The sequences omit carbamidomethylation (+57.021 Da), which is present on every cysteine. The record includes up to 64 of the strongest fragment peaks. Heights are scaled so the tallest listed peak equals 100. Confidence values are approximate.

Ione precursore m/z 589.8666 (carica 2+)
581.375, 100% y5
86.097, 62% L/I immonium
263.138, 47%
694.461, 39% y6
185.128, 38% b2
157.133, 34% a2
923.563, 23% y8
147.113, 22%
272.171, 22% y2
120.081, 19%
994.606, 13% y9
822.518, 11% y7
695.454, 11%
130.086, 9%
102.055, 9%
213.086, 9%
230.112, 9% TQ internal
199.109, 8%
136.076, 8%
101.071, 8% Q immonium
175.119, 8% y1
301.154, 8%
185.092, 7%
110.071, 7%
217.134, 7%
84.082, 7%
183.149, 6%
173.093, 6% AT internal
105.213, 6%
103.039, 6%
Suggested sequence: ALATQLPVIPR
How sure: near certain
Calculated mass: 1177.7183 Da; Error: +0.3 ppm; Bond coverage: 7 of 10; Protein: Oxaloacetate tautomerase Fahd2a, mitochondrial (Fahd2a, Q3TC72); Position in protein: 83-93; Neutral mass: 1177.719 Da; Residues the ladder does not order: A1-L2, P7-I9

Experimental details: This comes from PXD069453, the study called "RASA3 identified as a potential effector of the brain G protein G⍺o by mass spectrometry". This one is from Mus musculus. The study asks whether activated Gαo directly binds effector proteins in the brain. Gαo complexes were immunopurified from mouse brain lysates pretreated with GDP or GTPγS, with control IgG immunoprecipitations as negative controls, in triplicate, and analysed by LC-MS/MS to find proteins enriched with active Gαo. Sample details: material: whole brain lysate immunoprecipitate; treatment: control IgG IP; extract: gel plug in-gel tryptic digest. Protein digestion was performed with trypsin. Acquisition instrument: Q Exactive Plus.